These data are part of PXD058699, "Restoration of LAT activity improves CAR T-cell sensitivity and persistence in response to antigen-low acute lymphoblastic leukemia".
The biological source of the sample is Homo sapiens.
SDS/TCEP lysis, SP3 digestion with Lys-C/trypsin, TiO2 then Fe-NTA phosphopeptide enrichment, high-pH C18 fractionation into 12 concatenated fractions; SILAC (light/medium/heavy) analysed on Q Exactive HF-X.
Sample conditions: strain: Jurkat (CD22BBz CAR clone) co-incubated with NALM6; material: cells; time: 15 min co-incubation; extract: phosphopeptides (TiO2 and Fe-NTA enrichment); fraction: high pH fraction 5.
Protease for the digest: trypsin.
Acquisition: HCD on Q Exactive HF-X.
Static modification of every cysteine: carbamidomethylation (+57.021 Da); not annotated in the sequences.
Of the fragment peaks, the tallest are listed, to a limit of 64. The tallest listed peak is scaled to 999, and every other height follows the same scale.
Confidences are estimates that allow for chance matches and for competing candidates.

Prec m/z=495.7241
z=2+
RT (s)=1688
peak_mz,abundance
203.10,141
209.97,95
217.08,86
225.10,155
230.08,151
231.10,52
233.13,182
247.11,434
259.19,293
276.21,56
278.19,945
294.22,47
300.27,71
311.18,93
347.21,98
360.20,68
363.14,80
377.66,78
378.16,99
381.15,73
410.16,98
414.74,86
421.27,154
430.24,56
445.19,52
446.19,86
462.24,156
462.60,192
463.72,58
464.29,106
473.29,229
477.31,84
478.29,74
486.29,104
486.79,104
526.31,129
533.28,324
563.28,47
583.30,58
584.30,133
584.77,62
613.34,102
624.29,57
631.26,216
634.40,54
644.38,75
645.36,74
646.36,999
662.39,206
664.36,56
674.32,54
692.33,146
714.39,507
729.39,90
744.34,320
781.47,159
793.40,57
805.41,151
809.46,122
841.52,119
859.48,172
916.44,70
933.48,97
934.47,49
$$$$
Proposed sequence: VM[Oxidation]LADS[Phospho]PR[Label:13C(6)]
Confidence in the match: secure
Competing matches: none found
PTMs: oxidation on M2, phosphorylation on S6 and a heavy SILAC label on R8
Theoretical neutral mass: 989.4349 Da
Matched intensity: 39%
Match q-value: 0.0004
Source protein: RNA-binding protein 45 (RBM45, Q8IUH3)
Residues: 459-466
Species: Homo sapiens
Neutral mass: 989.434 Da
Annotation: [(278.19, "y(2) +PR[Label:13C(6)]"), (445.19, "y(3) +S[Phospho]"), (631.26, "y(5) +AD"), (744.34, "y(6) +L"), (446.19, "y(7)++ +M[Oxidation]"), (247.11, "b(2) +VM[Oxidation]"), (360.20, "b(3) +L"), (347.21, "y(3)-H3PO4"), (462.24, "y(4)-H3PO4"), (533.28, "y(5)-H3PO4"), (646.36, "y(6)-H3PO4"), (793.40, "y(7)-H3PO4")]